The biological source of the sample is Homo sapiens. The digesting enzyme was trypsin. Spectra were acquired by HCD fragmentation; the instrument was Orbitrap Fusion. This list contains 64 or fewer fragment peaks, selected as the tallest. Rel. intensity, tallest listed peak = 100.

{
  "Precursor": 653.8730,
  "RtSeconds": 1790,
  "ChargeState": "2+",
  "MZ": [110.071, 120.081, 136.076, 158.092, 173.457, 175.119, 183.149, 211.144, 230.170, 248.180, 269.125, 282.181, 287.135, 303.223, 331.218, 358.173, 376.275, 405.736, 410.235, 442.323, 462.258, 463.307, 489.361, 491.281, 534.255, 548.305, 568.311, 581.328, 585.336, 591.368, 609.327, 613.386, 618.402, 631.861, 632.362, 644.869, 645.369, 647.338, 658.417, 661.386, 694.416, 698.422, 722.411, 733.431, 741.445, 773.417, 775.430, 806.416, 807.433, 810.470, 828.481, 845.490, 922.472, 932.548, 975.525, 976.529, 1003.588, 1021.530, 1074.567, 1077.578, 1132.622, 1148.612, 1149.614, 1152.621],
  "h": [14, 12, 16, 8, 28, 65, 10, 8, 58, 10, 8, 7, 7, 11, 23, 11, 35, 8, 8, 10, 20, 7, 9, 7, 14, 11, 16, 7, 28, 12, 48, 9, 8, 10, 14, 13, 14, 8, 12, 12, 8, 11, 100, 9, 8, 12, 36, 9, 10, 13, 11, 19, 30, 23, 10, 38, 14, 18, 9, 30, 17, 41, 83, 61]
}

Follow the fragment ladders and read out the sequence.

The 2+ precursor ion, m/z 653.8730, has neutral mass 1305.731 Da.

y fragments, read from the C-terminus, starting with one water and one proton (19.018):
y1 175.119: +156.101 = R
y 585.336: +410.217 = a gap, left open
y 698.422: +113.086 = L/I
y 845.490: +147.068 = F
y 976.529: +131.039 = M
The whole peptide (MH+) lies 330.21 above the last y ion, matching T with the terminal +229.16

Here is the b series, read from the N-terminus and starting from a proton (1.007):
b1 331.218: +330.211 = T with the terminal +229.16
b2 462.258: +131.040 = M
b3 609.327: +147.069 = F
b4 722.411: +113.084 = L/I
b6 932.548: +210.137 = tentatively L/I + P, order unknown
b7 1003.588: +71.040 = A
b8 1132.622: +129.034 = E
From the final b ion to the whole peptide (MH+ minus water): 156.11 = R

What the steps support is [TMT6plex]-TMFL[210.137]AER; they leave the rest open. Read L as L or I.

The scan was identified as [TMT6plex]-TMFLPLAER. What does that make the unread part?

PL weighs 210.137, for the gap of 210.137.
Total: 1305.732 Da calculated, 1305.731 Da from the precursor.

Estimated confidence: confident
Marked peaks:
- 722.411: b4
- 175.119: y1
- 230.170: intact tag
- 609.327: b3
- 976.529: y8
- 585.336: y5
- 932.548: b6
- 331.218: b1
- 462.258: b2
- 845.490: y7
- 1132.622: b8
- 568.311: y5-NH3
- 1003.588: b7
- 645.369: precursor-H2O^2 M+1
- 644.869: precursor-H2O^2
- 120.081: imm(F)
- 358.173: y3-NH3
- 698.422: y6
- 303.223: a1
- 183.149: internal LP-CO
- 158.092: y1-NH3
- 694.416: a4
- 211.144: internal LP
- 581.328: a3
- 287.135: y2-NH3
- 282.181: internal PLA